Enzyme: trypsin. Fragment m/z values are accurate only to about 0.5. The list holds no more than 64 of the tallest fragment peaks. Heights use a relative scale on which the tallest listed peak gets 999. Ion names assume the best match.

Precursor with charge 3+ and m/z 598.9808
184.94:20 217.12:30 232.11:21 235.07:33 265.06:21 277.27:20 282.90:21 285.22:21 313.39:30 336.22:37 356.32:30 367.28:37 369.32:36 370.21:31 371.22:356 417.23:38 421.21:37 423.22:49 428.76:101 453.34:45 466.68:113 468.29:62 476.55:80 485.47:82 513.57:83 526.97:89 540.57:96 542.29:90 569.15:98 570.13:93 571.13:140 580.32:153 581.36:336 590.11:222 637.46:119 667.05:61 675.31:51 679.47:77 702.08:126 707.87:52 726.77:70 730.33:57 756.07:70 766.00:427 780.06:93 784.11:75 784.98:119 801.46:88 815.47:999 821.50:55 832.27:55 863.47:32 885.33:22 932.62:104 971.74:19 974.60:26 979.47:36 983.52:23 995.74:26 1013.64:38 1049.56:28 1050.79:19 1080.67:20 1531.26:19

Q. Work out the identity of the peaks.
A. y2+ +VF 265.06, y7+ 863.47, b5+ 580.32, b6+ +V 679.47, b8++ +PG 417.23, b9+ +V 932.62, b9++ 466.68, b12++ +IEV 637.46, b13++ +E 702.08, b14++ +Q 766.00, b15++ +V 815.47

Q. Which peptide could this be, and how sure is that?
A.
1. ALHEEVPGVIEVEQVF (confidence 99%)